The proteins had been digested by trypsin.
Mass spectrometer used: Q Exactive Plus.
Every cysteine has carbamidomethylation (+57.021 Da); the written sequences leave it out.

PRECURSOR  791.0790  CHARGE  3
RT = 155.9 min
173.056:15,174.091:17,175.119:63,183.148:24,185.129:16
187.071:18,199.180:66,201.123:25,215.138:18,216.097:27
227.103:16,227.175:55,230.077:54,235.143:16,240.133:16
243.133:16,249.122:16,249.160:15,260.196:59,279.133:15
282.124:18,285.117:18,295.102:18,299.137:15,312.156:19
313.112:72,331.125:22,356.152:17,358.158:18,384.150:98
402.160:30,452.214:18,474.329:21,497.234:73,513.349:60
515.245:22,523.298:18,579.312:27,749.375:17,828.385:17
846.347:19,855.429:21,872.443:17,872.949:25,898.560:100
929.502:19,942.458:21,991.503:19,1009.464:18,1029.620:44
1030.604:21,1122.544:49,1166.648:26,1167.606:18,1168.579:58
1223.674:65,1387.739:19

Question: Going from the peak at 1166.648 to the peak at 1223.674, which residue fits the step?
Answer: Subtraction gives 57.026, which matches the residue mass of glycine (G) (57.021).

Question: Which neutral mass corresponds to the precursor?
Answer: 2370.215 Da [(m/z − 1.00728) × 3].

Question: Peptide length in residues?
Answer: Peptide length = 23 residues.

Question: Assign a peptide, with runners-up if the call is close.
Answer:
- DGGTALLAASQYGHMPVVETLLK, probability 99%

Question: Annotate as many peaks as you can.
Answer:
m/z 898.560: y8
m/z 384.150: b5-H2O
m/z 497.234: b6-H2O
m/z 313.112: b4-H2O
m/z 199.180: int. LL-CO
m/z 1223.674: y11
m/z 260.196: y2
m/z 227.175: int. LL
m/z 230.077: b3
m/z 402.160: b5
m/z 216.097: int. SQ
m/z 1166.648: y10
m/z 872.949: y16²⁺ isotope
m/z 515.245: b6
m/z 331.125: b4
m/z 474.329: y4
m/z 215.138: int. TL
m/z 872.443: y16²⁺
m/z 185.129: int. AL
m/z 173.056: b2

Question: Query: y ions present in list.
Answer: y2, y4, y8, y10, y11 and y16.